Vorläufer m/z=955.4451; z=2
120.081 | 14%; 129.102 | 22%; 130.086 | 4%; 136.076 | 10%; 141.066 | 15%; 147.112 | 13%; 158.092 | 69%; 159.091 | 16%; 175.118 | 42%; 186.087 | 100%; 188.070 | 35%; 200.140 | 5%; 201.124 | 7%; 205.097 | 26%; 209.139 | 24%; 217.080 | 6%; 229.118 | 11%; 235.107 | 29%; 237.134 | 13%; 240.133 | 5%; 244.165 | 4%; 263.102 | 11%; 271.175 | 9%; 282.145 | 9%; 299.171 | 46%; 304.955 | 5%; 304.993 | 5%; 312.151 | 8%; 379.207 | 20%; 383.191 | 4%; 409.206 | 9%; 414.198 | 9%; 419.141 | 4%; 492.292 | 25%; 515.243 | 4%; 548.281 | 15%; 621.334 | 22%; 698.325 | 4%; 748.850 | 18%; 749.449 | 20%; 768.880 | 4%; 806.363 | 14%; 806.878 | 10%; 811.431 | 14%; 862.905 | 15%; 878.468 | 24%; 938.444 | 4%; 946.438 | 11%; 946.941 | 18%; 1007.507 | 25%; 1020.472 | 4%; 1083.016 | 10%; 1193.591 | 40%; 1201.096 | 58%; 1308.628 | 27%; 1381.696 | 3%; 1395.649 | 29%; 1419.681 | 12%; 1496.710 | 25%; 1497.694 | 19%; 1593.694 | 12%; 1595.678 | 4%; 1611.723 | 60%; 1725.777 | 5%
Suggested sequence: NAIDTSDWEEKELGFR
P(correct): 0.99
Other candidates: none close
Mods: none; Monoisotopic mass: 1908.8854 Da; Precursor error: -5.1 ppm; Cleavages seen: 12 of 15; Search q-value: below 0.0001; Protein match: Adrenocortical dysplasia protein (Acd, Q5EE38); Taxon: Mus musculus; Residues the ladder does not order: N1-A2, E10-K11, G14-F15
Ion assignments: F immonium (120.081), a2 (158.092), W immonium (159.091), y1 (175.118), b2 (186.087), internal-ID-28 (201.124), internal-GF (205.097), internal-DT (217.080), internal-ID (229.118), a3 (271.175), b3-17 (282.145), b3 (299.171), y3 (379.207), b4 (414.198), internal-DTSD (419.141), y4 (492.292), b5 (515.243), y5 (621.334), y11^2 (698.325), y12^2 (748.850), y13^2 (806.363), y14^2 (862.905), y7 (878.468), parent-18^2 (946.438), parent-17^2 (946.941), y8 (1007.507), y9 (1193.591), y10 (1308.628), y11 (1395.649), y12 (1496.710), y13-18 (1593.694), y13 (1611.723)

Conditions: Sample source (organism): Mus musculus. Sample details: material: male germ cells; time: round spermatids; fraction: fraction 1. Digestion: trypsin. Fragment spectra were generated by HCD and measured on Q Exactive HF.